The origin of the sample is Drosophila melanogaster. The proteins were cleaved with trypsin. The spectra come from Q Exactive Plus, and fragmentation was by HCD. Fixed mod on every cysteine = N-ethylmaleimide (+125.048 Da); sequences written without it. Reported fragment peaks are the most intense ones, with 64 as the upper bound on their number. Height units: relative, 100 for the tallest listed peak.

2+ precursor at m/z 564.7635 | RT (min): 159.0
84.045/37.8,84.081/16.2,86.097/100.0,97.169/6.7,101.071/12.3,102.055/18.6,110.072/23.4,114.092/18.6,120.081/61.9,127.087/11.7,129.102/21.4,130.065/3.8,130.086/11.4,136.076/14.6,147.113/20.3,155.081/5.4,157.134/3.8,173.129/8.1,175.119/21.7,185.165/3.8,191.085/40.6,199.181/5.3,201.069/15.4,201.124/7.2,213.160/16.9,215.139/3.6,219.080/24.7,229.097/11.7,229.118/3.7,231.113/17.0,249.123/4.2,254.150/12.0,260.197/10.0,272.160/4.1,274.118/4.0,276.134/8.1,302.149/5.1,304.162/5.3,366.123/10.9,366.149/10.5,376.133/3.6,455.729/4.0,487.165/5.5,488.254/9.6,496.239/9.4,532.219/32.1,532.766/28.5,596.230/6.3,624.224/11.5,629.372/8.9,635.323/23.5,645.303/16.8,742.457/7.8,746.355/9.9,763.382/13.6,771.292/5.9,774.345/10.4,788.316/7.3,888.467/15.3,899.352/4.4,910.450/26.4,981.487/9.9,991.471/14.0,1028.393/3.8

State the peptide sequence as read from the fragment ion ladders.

Neutral precursor mass: 1127.512 Da, from m/z 564.7635 at charge 2+.

The y series is read from the C-terminus and starts from water plus a proton (19.018):
y1 147.113: +128.095 = K
y2 260.197: +113.084 = L/I
y3 488.254: +228.057 = C(+125.05)
y4 635.323: +147.069 = F
y5 763.382: +128.059 = Q
y6 910.450: +147.068 = F
y7 981.487: +71.037 = A
Beyond the last y ion, up to the whole peptide (MH+): 147.03 = M(+15.99)

Here is the b series, read from the N-terminus and starting from a proton (1.007):
b2 219.080: +218.073 = a gap that could be A + M(+15.99), or M + S
b3 366.149: +147.069 = F

The peptide in the match is M(+15.99)AFQFCLK, at 1127.514 Da by calculation. The masses do not tell L from I, so that choice is not read from the ladders.

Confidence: very strong, 99%
Annotation: y1 +K (147.113) | y2 +L (260.197) | y3 +C (488.254) | y4 +F (635.323) | y5 +Q (763.382) | y6 +F (910.450) | y6²⁺ (455.729) | y7 +A (981.487) | b2 +M(+15.99)A (219.080) | b3 +F (366.149) | y1-H2O (129.102) | y1-NH3 (130.086) | y5-NH3 (746.355) | b2-CH4SO (155.081) | b2-H2O (201.069) | b3-CH4SO (302.149) | a2 (191.085) | prec-CH4SO²⁺ (532.766) | internal-FQ (276.134) | internal-FC (376.133) | Q-NH3 immonium (84.045) | K-NH3 immonium (84.081) | L/I immonium (86.097) | Q immonium (101.071) | F immonium (120.081)